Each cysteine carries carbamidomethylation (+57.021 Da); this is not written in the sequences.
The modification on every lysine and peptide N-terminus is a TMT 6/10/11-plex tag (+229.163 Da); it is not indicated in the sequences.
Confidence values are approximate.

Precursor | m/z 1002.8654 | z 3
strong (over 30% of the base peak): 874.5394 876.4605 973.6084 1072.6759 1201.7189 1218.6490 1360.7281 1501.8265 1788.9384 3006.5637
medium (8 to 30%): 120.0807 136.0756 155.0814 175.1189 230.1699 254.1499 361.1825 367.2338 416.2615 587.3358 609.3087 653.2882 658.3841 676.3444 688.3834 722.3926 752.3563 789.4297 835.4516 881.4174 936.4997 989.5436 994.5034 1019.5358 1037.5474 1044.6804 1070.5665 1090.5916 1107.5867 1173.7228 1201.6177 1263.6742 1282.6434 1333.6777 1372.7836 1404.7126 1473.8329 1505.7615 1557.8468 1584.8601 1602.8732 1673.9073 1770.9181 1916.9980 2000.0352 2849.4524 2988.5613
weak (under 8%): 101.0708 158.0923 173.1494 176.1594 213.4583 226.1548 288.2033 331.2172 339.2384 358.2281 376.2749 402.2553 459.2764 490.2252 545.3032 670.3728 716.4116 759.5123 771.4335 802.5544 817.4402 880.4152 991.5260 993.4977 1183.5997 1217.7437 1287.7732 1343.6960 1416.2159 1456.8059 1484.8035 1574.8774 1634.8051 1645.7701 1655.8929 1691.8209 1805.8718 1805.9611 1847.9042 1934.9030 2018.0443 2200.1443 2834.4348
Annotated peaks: 874.5394 (b4); 3006.5637 (precursor); 1501.8265 (b10); 1788.9384 (b13); 1072.6759 (b6); 1201.7189 (b7); 973.6084 (b5); 876.4605 (y7); 1218.6490 (y10); 230.1699 (whole tag); 175.1189 (y1); 1090.5916 (y9); 1372.7836 (b9); 1333.6777 (y11); 1602.8732 (b11); 989.5436 (y8); 658.3841 (b8^2); 1473.8329 (a10); 1584.8601 (b11-H2O); 1404.7126 (y12); 1505.7615 (y13); 1673.9073 (b12); 1201.6177 (y10-NH3); 1916.9980 (b14); 1044.6804 (a6); 676.3444 (y5); 416.2615 (y3); 1770.9181 (b13-H2O); 789.4297 (y6); 2000.0352 (b15-H2O); 1173.7228 (a7); 545.3032 (y4); 2200.1443 (b17-H2O); 1691.8209 (y15); 331.2172 (b1); 1484.8035 (b10-NH3); 1655.8929 (b12-H2O); 101.0708 (imm Q); 1574.8774 (a11); 2018.0443 (b15); 1805.8718 (y16); 288.2033 (y2); 158.0923 (y1-NH3); 759.5123 (b3); 1634.8051 (y14); 402.2553 (b2); 1934.9030 (y17)
Assignment: TAKDVVENGETADQTLSLMEQLR
Match probability: 0.99
Other contenders: none found
Modifications: only the fixed ones; Elemental formula: C121[13C]8H218N32[15N]2O45S; Theoretical neutral mass: 3005.5745 Da; Bonds covered: 22 of 22; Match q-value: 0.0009; Protein match: Glutamine--tRNA ligase (QARS1, P47897); Protein's organism: Homo sapiens; Measured neutral mass: 3005.574 Da

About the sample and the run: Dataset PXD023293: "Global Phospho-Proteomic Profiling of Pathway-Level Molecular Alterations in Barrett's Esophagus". The sample is from Homo sapiens. Recorded for this sample: material: esophageal biopsy; multiplexed: Barrett's esophagus, paired adjacent normal and non-Barrett's control biopsies. Cleavage enzyme: trypsin. Instrument = Q Exactive HF-X. Where isotope peaks gave a fragment's charge, it was converted to its singly charged m/z.